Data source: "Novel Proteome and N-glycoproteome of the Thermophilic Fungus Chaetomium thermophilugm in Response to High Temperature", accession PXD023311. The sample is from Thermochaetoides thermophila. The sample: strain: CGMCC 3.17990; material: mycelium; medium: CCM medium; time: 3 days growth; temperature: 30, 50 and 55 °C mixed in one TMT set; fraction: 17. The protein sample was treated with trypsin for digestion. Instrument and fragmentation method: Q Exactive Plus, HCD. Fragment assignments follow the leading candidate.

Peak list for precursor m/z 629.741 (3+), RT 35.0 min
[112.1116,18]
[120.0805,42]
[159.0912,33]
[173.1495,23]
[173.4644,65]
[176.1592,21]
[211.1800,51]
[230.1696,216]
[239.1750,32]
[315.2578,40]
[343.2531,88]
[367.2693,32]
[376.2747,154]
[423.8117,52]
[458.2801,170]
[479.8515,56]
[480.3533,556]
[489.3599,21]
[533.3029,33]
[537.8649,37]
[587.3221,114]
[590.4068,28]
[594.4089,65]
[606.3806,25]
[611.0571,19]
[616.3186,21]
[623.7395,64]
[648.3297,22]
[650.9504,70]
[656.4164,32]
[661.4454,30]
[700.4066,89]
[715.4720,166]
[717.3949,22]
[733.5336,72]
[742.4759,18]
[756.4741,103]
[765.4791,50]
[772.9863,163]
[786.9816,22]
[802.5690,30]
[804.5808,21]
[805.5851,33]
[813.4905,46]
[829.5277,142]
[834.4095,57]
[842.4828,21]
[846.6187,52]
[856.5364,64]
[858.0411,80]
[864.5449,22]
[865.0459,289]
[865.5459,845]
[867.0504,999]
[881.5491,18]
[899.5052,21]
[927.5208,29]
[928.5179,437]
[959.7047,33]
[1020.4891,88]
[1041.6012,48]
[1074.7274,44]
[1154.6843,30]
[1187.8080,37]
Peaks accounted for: 376.2747 y1, 733.5336 y2, 367.2693 y2(2+), 846.6187 y3, 423.8117 y3(2+), 959.7047 y4, 480.3533 y4(2+), 1074.7274 y5, 537.8649 y5(2+), 1187.8080 y6, 594.4089 y6(2+), 650.9504 y7(2+), 715.4720 y8(2+), 772.9863 y9(2+), 343.2531 b1, 458.2801 b2, 587.3221 b3, 700.4066 b4, 813.4905 b5, 928.5179 b6, 1041.6012 b7, 1154.6843 b8, 756.4741 b9(2+), 315.2578 a1, 623.7395 precursor-H2O(3+), 230.1696 cleaved tag
Top hit: [TMT6plex]-LDEILDILK[TMT6plex]K[TMT6plex]
Match confidence: secure
Formula: C79[13C]12H158N15[15N]3O23 | Calculated mass: 1886.2061 Da | Source protein: proline--tRNA ligase (CTHT_0036140, G0S7A3) | Species: Chaetomium thermophilum | Precursor neutral mass: 1886.201 Da | Residues the ladder does not order: none